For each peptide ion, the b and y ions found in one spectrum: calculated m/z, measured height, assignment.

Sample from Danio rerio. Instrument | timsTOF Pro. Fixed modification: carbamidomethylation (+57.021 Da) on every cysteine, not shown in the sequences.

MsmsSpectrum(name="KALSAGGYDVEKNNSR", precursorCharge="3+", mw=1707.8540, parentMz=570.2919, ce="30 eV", ions=[(262.151, 34.5, "y(2)"), (309.670, 32.4, "y(5) 2+"), (313.223, 30.9, "b(3)"), (376.194, 12.2, "y(3)"), (400.255, 32.4, "b(4)"), (423.725, 46.0, "y(7) 2+"), (481.239, 28.1, "y(8) 2+"), (490.237, 21.6, "y(4)"), (528.314, 33.1, "b(6)"), (546.272, 41.0, "b(11) 2+"), (562.770, 28.8, "y(9) 2+"), (585.336, 28.1, "b(7)"), (591.281, 10.1, "y(10) 2+"), (610.320, 25.2, "b(12) 2+"), (618.332, 70.5, "y(5)"), (619.792, 43.2, "y(11) 2+"), (655.310, 25.9, "y(12) 2+"), (698.826, 51.8, "y(13) 2+"), (747.374, 42.5, "y(6)"), (748.399, 100.0, "b(8)"), (755.368, 31.7, "y(14) 2+"), (790.887, 38.8, "y(15) 2+"), (846.443, 43.2, "y(7)"), (863.426, 26.6, "b(9)"), (961.470, 8.6, "y(8)"), (962.494, 68.4, "b(10)"), (1091.537, 23.7, "b(11)"), (1124.533, 6.5, "y(9)"), (1181.555, 7.9, "y(10)"), (1238.576, 7.9, "y(11)"), (1309.613, 9.4, "y(12)")])

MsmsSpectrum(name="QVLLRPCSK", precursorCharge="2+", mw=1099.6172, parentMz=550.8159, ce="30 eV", ions=[(228.134, 8.6, "b(2)"), (341.218, 11.7, "b(3)"), (394.175, 16.1, "y(3)"), (454.302, 4.7, "b(4)"), (491.228, 51.9, "y(4)"), (610.404, 10.3, "b(5)"), (647.329, 57.7, "y(5)"), (707.456, 2.3, "b(6)"), (760.413, 48.6, "y(6)"), (867.487, 4.9, "b(7)"), (873.497, 100.0, "y(7)"), (954.519, 8.6, "b(8)"), (972.566, 8.6, "y(8)")])

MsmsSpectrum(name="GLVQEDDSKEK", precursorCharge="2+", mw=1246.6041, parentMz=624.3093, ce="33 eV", ions=[(270.181, 42.1, "b(3)"), (276.155, 9.3, "y(2)"), (398.240, 10.3, "b(4)"), (404.250, 37.4, "y(3)"), (491.282, 59.8, "y(4)"), (527.282, 57.0, "b(5)"), (606.309, 100.0, "y(5)"), (642.309, 8.4, "b(6)"), (721.336, 77.6, "y(6)"), (757.336, 8.4, "b(7)"), (850.379, 84.1, "y(7)"), (972.463, 11.2, "b(9)"), (978.437, 63.6, "y(8)"), (1077.506, 19.6, "y(9)")])